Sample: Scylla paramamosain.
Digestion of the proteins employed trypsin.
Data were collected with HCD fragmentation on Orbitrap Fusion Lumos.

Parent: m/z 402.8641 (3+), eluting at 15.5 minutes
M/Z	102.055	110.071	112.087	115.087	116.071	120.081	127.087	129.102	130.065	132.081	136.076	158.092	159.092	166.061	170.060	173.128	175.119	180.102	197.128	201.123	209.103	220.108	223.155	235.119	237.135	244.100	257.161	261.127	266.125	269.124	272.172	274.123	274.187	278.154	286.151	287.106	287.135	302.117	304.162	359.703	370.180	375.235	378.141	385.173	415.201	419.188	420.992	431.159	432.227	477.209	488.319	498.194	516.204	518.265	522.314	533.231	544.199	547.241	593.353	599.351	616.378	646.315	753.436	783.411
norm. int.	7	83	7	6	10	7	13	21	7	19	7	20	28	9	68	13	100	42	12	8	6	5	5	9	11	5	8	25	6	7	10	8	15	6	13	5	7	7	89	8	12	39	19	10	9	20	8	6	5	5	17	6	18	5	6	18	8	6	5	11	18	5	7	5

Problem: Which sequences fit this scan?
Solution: LM(ox)K(carb)ELNDER, 0.90

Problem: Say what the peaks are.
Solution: 102.06 (immonium E) | 112.09 (immonium R-NH3) | 158.09 (y1-NH3) | 175.12 (y1) | 197.13 (b2-CH4SO) | 261.13 (b2) | 286.15 (y2-H2O) | 287.14 (y2-NH3) | 304.16 (y2) | 415.20 (b3-NH3) | 419.19 (y3) | 432.23 (b3) | 516.20 (y4-NH3) | 533.23 (y4) | 646.32 (y5)

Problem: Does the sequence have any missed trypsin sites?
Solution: Missed cleavages: none.

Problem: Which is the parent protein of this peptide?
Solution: Hemocyanin subunit 1 (A0A0U1ZVT9), residues 78 to 86; it is shared, with other genes numbering 1.

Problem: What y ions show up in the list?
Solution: y1, y2, y3, y4 and y5.

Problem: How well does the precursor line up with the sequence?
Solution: The mass error is -0.5 ppm, as the calculated m/z is 402.8643.